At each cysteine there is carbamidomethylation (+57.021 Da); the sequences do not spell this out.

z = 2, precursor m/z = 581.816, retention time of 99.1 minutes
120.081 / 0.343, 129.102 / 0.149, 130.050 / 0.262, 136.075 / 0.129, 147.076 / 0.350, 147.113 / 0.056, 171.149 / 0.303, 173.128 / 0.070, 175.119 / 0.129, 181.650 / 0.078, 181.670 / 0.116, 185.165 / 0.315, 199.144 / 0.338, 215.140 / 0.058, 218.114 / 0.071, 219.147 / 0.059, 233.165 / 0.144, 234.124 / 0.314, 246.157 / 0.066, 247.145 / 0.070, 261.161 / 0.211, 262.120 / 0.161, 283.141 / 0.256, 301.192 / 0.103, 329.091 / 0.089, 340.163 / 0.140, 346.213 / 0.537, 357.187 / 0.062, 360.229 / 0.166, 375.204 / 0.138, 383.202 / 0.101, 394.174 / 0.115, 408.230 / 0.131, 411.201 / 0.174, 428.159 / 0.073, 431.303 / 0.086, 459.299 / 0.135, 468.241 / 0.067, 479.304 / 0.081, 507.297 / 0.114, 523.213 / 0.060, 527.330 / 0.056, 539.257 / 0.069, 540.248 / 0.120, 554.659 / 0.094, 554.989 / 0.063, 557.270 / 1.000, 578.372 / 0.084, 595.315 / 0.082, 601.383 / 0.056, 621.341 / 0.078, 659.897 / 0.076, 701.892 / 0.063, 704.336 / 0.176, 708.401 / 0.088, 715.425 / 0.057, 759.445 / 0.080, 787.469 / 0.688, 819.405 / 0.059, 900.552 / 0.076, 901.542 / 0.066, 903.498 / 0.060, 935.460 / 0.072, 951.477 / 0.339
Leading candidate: VVFLFPGQGAQ [near certain]
Monoisotopic mass: 1161.6182 Da
Explained intensity: 47%
Bonds covered: 6 of 10
Neutral mass: 1161.617 Da
Specificity: one end was not made by the enzyme
Residues whose order the peaks leave open: P6-G9
What each peak is: imm F = 120.081 | y1-NH3+ = 130.050 | y1+ = 147.076 | a2+ = 171.149 | b2+ = 199.144 | y2+ = 218.114 | PGQ internal = 283.141 | PGQG internal = 340.163 | b3+ = 346.213 | VFL internal = 360.229 | FLF internal = 408.230 | PGQGA internal = 411.201 | a4+ = 431.303 | b4+ = 459.299 | VFLF internal = 507.297 | y6-NH3+ = 540.248 | y6+ = 557.270 | y7+ = 704.336

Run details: The sample originates from Mycobacterium tuberculosis H37Rv. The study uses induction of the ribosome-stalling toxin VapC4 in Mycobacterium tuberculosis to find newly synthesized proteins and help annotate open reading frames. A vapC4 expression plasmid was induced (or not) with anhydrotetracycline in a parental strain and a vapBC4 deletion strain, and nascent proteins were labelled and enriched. enzyme=trypsin. Measured on Orbitrap Eclipse.